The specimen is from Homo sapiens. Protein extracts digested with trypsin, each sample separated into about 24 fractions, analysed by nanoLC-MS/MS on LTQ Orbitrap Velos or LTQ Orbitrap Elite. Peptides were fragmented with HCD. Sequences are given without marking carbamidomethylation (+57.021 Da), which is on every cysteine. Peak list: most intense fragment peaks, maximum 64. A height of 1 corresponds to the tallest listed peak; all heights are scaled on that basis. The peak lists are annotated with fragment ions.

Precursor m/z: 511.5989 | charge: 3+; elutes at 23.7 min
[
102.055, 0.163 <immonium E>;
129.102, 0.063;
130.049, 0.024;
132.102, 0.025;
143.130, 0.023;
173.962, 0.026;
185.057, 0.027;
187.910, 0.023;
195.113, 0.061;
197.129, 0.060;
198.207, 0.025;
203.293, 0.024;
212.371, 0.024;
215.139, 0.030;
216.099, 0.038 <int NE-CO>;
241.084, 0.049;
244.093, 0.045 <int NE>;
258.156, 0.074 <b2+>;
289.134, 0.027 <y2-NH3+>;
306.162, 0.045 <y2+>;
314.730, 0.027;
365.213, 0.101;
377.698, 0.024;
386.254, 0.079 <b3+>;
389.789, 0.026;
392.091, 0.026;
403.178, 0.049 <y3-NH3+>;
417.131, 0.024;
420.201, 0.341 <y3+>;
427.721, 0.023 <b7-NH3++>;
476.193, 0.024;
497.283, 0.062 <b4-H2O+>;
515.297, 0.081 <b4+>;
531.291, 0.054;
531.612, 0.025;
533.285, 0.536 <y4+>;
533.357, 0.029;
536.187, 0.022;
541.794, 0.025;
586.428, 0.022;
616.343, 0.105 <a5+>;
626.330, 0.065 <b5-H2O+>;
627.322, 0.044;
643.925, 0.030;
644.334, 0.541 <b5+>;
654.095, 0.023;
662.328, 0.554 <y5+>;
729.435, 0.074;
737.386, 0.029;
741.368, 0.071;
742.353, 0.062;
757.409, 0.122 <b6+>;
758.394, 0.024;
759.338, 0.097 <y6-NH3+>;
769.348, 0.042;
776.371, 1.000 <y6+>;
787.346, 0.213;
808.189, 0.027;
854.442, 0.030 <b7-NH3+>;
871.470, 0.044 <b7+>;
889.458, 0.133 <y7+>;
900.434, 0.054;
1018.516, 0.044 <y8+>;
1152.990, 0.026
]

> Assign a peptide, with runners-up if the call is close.
RTKEEINELNRM
Confidence: 99%

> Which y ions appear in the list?
y2, y3, y4, y5, y6, y7 and y8.

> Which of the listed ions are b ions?
b2, b3, b4, b5, b6 and b7.

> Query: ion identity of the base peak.
Identity of m/z 776.371: y6+ - the last 6 residues (NELNRM), charge 1+.

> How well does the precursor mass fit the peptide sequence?
The error is -1.8 ppm, given a calculated m/z of 511.5998.